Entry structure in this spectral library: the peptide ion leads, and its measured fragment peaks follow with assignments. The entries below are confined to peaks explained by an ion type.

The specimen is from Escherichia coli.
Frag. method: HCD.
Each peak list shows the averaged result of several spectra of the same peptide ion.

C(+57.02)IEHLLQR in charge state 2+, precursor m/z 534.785
84.045 126 immonium E-H2O
86.097 619 immonium L/I
101.071 94 immonium Q
102.055 94 immonium E
110.072 551 immonium H
112.087 54 immonium R-NH3
133.043 125 a1+
157.109 17 y1-H2O+
158.092 66 y1-NH3+
175.119 407 y1+
215.139 65 int. IE-CO
223.155 22 int. HL-CO
239.114 21 int. EH-CO
242.150 41 int. LQ
243.134 23 int. IE
246.127 999 a2+
249.098 51 int. EH-H2O
251.150 52 int. HL
267.109 76 int. EH
274.122 196 b2+
286.150 31 y2-NH3+
303.176 100 y2+
333.706 158 y5++
389.221 94 y6-H2O++
398.227 65 y6++
403.164 67 b3+
416.261 235 y3+
454.769 51 y7++
512.228 38 a4+
525.780 85 prec-H2O++
526.272 185 prec-NH3++
529.346 280 y4+
540.223 71 b4+
625.312 31 a5+
653.307 57 b5+
666.405 361 y5+
766.394 36 b6+
777.435 58 y6-H2O+
778.426 45 y6-NH3+
795.447 529 y6+
908.529 33 y7+
Reliability: 99%

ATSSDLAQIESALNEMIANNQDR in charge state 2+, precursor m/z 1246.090
173.092 171 b2+
175.119 999 y1+
200.103 173 int. AQ
228.135 365 int. LN
242.114 125 b3-H2O+
243.134 291 int. IE
272.088 140 int. SSD-H2O
290.099 210 int. SSD
290.146 86 y2+
300.155 285 int. DLA
371.193 105 int. QIE
387.188 114 int. SDLA
391.147 171 int. TSSD
444.172 172 b5-H2O+
462.185 233 b5+
532.247 200 y4+
557.258 238 b6-H2O+
575.268 141 b6+
717.328 529 y6+
830.411 224 y7+
961.458 309 y8+
1204.539 284 y10+
1317.629 260 y11+
1388.667 193 y12+
1475.692 360 y13+
1587.722 122 y14-NH3+
1604.745 425 y14+
1717.817 291 y15+
1828.863 123 b18-NH3+
1916.922 164 y17+
Reliability: 99%

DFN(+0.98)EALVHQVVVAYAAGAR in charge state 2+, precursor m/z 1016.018
171.113 45 int. VA
175.120 151 y1+
185.128 32 int. AL
217.082 75 int. N(+0.98)E-CO
228.135 73 int. QV
237.135 50 int. VH
245.077 41 int. N(+0.98)E
263.103 46 b2+
266.125 77 int. HQ
303.177 55 y3+
316.114 100 int. N(+0.98)EA
334.176 105 int. VAY
374.215 58 y4+
429.198 61 int. N(+0.98)EAL
445.254 91 y5+
507.173 55 b4+
560.199 51 b5-H2O+
578.210 134 b5+
608.315 121 y6+
621.342 339 y12++
663.297 51 a6+
670.875 79 y13++
673.282 48 b6-H2O+
679.353 248 y7+
691.293 181 b6+
727.420 71 y14++
762.936 157 y15++
778.421 261 y8+
790.362 114 b7+
818.454 56 y16-H2O++
827.459 279 y16++
876.464 48 y17-NH3++
877.490 392 y9+
884.972 273 y17++
899.425 49 a8+
927.421 152 b8+
958.506 223 y18++
976.558 446 y10+
1007.018 107 prec-H2O++
1007.509 207 prec-NH3++
1055.479 135 b9+
1087.598 52 y11-NH3+
1104.617 576 y11+
1154.550 131 b10+
1224.650 37 y12-NH3+
1241.676 999 y12+
1253.621 90 b11+
1340.745 361 y13+
1352.690 69 b12+
1423.725 42 b13+
1453.829 114 y14+
1524.865 76 y15+
Reliability: 99%

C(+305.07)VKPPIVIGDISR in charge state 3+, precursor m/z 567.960
158.093 94 y1-NH3+
175.119 425 y1+
245.125 141 y2-NH3+
262.152 69 y2+
308.197 119 int. PPI
310.214 60 int. PIV
323.209 55 int. KPP
375.235 497 y3+
407.266 133 int. PPIV
436.294 61 int. KPPI
490.264 129 y4+
533.817 187 y10++
547.285 999 y5+
660.368 835 y6+
759.436 492 y7+
872.522 95 y8+
969.575 195 y9+
1066.627 155 y10+
Reliability: 99%